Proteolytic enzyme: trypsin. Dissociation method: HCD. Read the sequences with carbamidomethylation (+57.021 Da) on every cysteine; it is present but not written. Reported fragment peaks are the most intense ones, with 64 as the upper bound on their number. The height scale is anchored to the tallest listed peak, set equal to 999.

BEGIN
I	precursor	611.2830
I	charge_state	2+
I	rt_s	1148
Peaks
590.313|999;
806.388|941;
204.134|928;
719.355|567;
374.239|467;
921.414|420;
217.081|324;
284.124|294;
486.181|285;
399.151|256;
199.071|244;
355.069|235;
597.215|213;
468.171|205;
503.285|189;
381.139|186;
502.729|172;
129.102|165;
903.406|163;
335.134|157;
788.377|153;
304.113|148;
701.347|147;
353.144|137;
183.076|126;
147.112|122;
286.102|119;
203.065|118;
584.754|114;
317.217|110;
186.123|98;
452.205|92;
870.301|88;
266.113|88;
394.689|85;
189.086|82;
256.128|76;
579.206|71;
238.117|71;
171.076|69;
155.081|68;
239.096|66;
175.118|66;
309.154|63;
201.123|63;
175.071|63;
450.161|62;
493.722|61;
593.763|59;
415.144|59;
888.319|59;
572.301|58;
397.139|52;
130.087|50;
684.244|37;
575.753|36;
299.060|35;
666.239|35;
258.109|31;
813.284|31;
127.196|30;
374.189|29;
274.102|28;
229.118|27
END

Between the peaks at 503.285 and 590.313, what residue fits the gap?
Gap 87.028: serine (S), residue mass 87.032.

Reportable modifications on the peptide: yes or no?
The answer is no.

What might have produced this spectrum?
QATDSESEGLGK
P(correct): 99%

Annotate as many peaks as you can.
y1-H2O: 129.102
y1-NH3: 130.087
y1: 147.112
DS-CO internal: 175.071
b2-NH3: 183.076
y2-H2O: 186.123
TD-CO internal: 189.086
TD-H2O internal: 199.071
DS internal: 203.065
y2: 204.134
TD internal: 217.081
SEG internal: 274.102
b3-NH3: 284.124
TDS-H2O internal: 286.102
TDS internal: 304.113
y3: 317.217
y4: 374.239
y8-H2O++: 394.689
b4-NH3: 399.151
y9-H2O++: 452.205
b5-NH3: 486.181
y10-H2O++: 502.729
y5: 503.285
y6-H2O: 572.301
y6: 590.313
y7-H2O: 701.347
y7: 719.355
y8-H2O: 788.377
y8: 806.388
b9-NH3: 888.319
y9-H2O: 903.406
y9: 921.414

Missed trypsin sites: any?
Missed cleavages: none.

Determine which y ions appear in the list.
y1, y2, y3, y4, y5, y6, y7, y8 and y9.

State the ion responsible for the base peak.
m/z: 590.313 | Ion: y6 | Description: the last 6 residues (SEGLGK), charge 1+